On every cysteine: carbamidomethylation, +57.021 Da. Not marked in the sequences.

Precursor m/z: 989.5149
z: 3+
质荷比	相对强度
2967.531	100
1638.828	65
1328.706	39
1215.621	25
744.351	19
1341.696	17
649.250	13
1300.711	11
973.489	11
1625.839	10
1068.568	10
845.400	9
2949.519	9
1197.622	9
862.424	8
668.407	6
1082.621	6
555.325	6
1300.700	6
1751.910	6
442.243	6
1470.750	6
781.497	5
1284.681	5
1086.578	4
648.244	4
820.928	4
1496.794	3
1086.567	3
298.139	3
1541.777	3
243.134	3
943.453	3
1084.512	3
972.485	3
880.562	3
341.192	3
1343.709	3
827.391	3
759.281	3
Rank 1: IREETDTKIELPAEGSDSDVIIITGHK
How sure: 99%
PTMs: none | Formula: C127H212N34O47 | Monoisotopic mass: 2965.5244 Da | Precursor mass error: -0.5 ppm | Explained intensity: 65% | From protein: K Homology domain-containing protein (NEMVEDRAFT_v1g211503, A7SFJ6) | Organism: Nematostella vectensis | Measured neutral mass: 2965.523 Da
Peak labels: 243.13: internal IE, 298.14: internal PAE, 341.19: y3, 442.24: y4, 555.33: y5, 668.41: y6, 744.35: b6, 781.50: y7, 827.39: b7-18, 845.40: b7, 880.56: y8, 973.49: b8, 1068.57: b9-18, 1082.62: y10, 1084.51: b20-18^2+, 1086.58: b9, 1197.62: b10-18, 1215.62: b10, 1284.68: y12, 1300.71: a11, 1328.71: b11, 1341.70: y13, 1470.75: y14, 1496.79: b13, 1541.78: y15, 1625.84: b14, 1638.83: y16, 1751.91: y17

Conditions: Sample organism: Nematostella vectensis. The protein sample was treated with trypsin for digestion. Measured on Q Exactive. The peak lists were processed by MaxQuant, which moves fragments of known charge to their 1+ m/z.